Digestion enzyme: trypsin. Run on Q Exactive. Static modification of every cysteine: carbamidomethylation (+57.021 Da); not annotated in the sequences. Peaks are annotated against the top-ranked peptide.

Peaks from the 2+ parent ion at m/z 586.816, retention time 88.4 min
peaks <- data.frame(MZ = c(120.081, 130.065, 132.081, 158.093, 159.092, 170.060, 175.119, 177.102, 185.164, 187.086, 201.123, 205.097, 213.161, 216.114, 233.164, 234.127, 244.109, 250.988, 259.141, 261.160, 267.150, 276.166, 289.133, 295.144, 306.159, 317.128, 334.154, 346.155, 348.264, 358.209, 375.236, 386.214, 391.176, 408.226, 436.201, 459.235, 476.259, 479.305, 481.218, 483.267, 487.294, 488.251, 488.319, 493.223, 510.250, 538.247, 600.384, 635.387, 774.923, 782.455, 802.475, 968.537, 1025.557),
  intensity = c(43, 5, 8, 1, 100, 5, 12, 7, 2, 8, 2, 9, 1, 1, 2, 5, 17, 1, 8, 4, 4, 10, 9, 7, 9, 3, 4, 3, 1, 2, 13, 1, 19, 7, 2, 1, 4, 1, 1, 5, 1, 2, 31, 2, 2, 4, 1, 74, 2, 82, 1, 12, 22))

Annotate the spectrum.
  159.092 W immonium
  782.455 y6
  635.387 y5
  120.081 F immonium
  488.319 y4
  1025.557 y8
  391.176 b3
  244.109 internal-GW
  375.236 y3
  175.119 y1
  968.537 y7
  276.166 y2
  306.159 internal-WF-CO
  205.097 b2
  187.086 b2-H2O
  259.141 y2-NH3
  295.144 internal-FF
  177.102 a2
  408.226 internal-FFL
  267.150 internal-FF-CO
  334.154 internal-WF
  538.247 b4
  261.160 internal-FL
  476.259 y7-NH3^2
  358.209 y3-NH3
  201.123 internal-VT
  510.250 a4
  233.164 internal-FL-CO
  185.164 internal-LV-CO
  216.114 internal-GW-CO
  158.093 y1-NH3
  213.161 internal-LV
  481.218 internal-WFF

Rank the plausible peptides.
FGWFFLVTR
Confidence in the match: 99%
Alternative assignments: none in contention

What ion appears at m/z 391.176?
At m/z 391.176 the ion is b3, which denotes the first 3 residues (FGW), charge 1+.

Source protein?
Galactofuranosyltransferase GlfT1 (glfT1, P9WMX3), residues 268 to 276.